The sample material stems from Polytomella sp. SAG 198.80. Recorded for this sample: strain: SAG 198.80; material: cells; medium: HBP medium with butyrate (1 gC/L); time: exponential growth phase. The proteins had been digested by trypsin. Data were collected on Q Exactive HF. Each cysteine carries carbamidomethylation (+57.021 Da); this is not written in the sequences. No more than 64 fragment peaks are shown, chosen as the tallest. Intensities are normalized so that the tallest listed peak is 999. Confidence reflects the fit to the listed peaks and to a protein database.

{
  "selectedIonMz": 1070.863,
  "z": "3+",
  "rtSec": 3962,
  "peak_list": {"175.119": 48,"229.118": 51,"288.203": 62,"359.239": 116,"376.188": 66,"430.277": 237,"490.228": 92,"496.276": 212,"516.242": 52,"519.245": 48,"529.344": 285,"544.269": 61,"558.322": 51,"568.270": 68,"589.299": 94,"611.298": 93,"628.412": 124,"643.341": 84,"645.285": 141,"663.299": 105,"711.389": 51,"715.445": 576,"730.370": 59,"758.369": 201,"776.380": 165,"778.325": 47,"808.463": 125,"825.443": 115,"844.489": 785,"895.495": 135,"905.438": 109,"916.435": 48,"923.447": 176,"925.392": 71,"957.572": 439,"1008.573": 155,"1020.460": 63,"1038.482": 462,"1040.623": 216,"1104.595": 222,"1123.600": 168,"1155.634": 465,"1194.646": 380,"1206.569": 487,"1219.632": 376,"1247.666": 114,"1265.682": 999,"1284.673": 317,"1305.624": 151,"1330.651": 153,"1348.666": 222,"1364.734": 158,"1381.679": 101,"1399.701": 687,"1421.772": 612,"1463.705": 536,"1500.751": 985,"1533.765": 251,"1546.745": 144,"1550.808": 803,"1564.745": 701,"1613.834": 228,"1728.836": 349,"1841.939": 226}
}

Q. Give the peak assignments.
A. 175.119 = y1; 288.203 = y2; 359.239 = y3; 430.277 = y4; 529.344 = y5; 628.412 = y6; 715.445 = y7; 844.489 = y8; 957.572 = y9; 1104.595 = y10; 1219.632 = y11; 1348.666 = y12; 1463.705 = y13; 1564.745 = y14; 519.245 = b4; 663.299 = b6; 776.380 = b7; 923.447 = b8; 1038.482 = b9; 1206.569 = b11; 1305.624 = b12; 1155.634 = y11-CH4SO; 1284.673 = y12-CH4SO; 1330.651 = y12-H2O; 1399.701 = y13-CH4SO; 1500.751 = y14-CH4SO; 1546.745 = y14-H2O; 1613.834 = y15-CH4SO; 1841.939 = y17-CH4SO; 645.285 = b6-H2O; 758.369 = b7-H2O; 905.438 = b8-H2O; 1020.460 = b9-H2O; 229.118 = LD internal; 376.188 = LFD internal; 496.276 = PAVLD internal

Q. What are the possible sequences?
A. IFEEGSLFDPAVLDITDEDM[Oxidation]LESVVAAIR
Estimated confidence: near certain, 99%

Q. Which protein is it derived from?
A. 60S acidic ribosomal protein P0 (PPAR00522_LOCUS22097, A0A7S0YXH1, Polytomella parva), residues 194 to 222.

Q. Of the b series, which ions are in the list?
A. b4, b6, b7, b8, b9, b11 and b12.

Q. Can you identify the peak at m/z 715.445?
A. m/z 715.445 corresponds to y7, i.e. the last 7 residues (SVVAAIR), charge 1+.